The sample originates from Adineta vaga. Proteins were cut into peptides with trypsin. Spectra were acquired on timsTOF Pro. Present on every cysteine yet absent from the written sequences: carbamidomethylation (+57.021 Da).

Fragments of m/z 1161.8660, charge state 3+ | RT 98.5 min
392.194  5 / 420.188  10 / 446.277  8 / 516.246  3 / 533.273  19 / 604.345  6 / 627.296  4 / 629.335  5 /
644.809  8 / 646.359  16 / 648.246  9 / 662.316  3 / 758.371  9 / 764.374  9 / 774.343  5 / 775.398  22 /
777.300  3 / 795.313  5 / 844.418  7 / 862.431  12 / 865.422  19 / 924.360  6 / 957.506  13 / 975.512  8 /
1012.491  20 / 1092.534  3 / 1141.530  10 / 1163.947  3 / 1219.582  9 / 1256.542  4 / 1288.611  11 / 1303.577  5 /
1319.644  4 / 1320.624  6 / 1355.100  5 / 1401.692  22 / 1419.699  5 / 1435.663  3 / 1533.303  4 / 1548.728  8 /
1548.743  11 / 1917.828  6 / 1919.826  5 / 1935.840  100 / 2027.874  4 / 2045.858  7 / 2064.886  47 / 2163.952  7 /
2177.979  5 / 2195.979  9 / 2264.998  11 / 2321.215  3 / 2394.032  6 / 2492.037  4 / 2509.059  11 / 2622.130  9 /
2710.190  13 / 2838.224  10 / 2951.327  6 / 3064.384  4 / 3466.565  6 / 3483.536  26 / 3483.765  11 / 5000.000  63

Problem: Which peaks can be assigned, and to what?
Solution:
ion	m/z
y3 +WIK	446.277
y5 +GT	604.345
y6 +C	764.374
y15	1935.840
y16 +E	2064.886
y17 +V	2163.952
y18 +T	2264.998
y19 +E	2394.032
y20 +D	2509.059
y21 +L	2622.130
y22²⁺ +S	1355.100
y23 +E	2838.224
y24 +I	2951.327
y25 +L	3064.384
b4	420.188
b5 +L	533.273
b6 +I	646.359
b7 +E	775.398
b8 +S	862.431
b9 +L	975.512
b11 +DE	1219.582
b12 +T	1320.624
b13 +V	1419.699
b14 +E	1548.743
y20-NH3	2492.037
b5-NH3	516.246
b6-NH3	629.335
b7-NH3	758.371
b8-H2O	844.418
b9-H2O	957.506
b13-H2O	1401.692
b17-NH3	1917.828
a4	392.194

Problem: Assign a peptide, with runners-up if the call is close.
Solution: AANYLIESLDETVEPCEDFYNFVCGTWIK
Est. probability: 99%
Alternatives: none